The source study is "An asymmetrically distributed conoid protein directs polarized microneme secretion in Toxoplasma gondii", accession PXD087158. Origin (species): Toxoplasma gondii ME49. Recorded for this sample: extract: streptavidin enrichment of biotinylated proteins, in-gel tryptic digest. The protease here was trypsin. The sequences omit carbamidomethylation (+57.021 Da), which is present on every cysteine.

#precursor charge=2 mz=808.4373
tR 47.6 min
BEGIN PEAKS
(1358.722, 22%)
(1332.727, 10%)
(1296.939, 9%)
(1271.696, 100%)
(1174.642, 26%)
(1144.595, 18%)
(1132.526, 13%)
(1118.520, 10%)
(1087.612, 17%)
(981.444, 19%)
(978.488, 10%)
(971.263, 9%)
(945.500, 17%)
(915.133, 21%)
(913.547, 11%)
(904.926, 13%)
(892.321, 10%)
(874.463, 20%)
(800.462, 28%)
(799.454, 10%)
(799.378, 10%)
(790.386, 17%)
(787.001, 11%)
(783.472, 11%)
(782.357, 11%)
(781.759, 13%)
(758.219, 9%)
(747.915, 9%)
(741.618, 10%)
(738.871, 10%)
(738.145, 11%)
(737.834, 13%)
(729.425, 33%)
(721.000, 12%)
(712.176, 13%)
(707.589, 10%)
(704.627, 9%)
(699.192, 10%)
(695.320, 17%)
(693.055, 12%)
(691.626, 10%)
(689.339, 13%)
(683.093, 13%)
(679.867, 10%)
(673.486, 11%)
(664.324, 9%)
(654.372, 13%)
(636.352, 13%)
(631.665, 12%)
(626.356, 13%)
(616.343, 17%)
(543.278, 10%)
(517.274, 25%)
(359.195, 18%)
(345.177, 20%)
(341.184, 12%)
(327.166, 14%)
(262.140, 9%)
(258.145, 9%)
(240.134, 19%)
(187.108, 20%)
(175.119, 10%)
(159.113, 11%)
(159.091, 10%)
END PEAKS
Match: ASVSPSSSLALVSASPR 0.99
Modified residues: none | Elemental formula: C68H118N20O25 | Bonds covered: 10 of 16 | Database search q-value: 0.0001 | Precursor neutral mass: 1614.860 Da | Residues whose order the peaks leave open: A1-V3, S13-P16
Interpreted peaks: y1 at 175.119 | y5 at 517.274 | y6 at 616.343 | y7 at 729.425 | y8 at 800.462 | y9 at 913.547 | y11 at 1087.612 | y12 at 1174.642 | y13 at 1271.696 | y13²⁺ at 636.352 | y14 at 1358.722 | y14²⁺ at 679.867 | b3 at 258.145 | b4 at 345.177 | b3-H2O at 240.134 | b4-H2O at 327.166 | internal-SSLA at 359.195 | internal-PSSSLA at 543.278